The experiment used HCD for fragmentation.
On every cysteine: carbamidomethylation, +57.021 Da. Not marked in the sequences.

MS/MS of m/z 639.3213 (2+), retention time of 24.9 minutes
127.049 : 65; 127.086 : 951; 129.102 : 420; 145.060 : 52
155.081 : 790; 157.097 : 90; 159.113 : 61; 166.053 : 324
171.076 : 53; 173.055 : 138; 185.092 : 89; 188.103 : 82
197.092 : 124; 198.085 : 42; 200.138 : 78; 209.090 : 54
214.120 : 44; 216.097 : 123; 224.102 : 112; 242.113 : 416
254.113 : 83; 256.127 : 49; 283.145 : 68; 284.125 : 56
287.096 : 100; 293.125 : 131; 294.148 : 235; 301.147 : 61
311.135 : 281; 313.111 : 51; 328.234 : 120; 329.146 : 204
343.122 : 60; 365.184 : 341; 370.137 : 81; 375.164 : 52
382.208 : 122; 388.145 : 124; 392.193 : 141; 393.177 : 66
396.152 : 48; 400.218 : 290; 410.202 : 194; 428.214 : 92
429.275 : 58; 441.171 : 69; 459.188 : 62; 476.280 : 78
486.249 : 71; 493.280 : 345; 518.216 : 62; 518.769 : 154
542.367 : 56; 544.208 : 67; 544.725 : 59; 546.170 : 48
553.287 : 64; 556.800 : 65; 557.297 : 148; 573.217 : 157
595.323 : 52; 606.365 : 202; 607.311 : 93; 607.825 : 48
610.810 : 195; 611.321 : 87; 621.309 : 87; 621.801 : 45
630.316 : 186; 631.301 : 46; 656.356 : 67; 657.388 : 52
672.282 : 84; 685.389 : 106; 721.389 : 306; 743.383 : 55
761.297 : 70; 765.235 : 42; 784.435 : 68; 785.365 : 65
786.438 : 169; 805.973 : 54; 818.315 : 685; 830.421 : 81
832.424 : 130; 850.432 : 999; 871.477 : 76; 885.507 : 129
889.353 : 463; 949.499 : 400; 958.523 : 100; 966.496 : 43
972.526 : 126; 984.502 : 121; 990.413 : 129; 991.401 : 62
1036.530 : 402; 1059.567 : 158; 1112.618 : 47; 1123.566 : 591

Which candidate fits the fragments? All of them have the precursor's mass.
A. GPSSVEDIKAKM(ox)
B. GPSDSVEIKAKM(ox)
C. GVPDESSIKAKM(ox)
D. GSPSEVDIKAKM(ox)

GPSSVEDIKAKM(ox), option A.

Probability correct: 99%
Interpreted peaks:
m/z 127.086: a2
m/z 155.081: b2
m/z 157.097: int(PS-28)
m/z 166.053: y1
m/z 185.092: int(PS)
m/z 200.138: int(KA)
m/z 214.120: a3
m/z 224.102: b3-18
m/z 242.113: b3
m/z 294.148: y2
m/z 311.135: b4-18
m/z 328.234: int(KAK)
m/z 329.146: b4
m/z 365.184: y3
m/z 400.218: a5
m/z 410.202: b5-18
m/z 428.214: b5
m/z 493.280: y4
m/z 518.769: y9(2+)
m/z 542.367: y5-64
m/z 556.800: b11(2+)
m/z 606.365: y5
m/z 610.810: y11(2+)
m/z 630.316: p-18(2+)
m/z 657.388: y6-64
m/z 672.282: b7
m/z 721.389: y6
m/z 785.365: b8
m/z 786.438: y7-64
m/z 832.424: y7-18
m/z 850.432: y7
m/z 885.507: y8-64
m/z 949.499: y8
m/z 966.496: b10-18
m/z 984.502: b10
m/z 1036.530: y9
m/z 1059.567: y10-64
m/z 1123.566: y10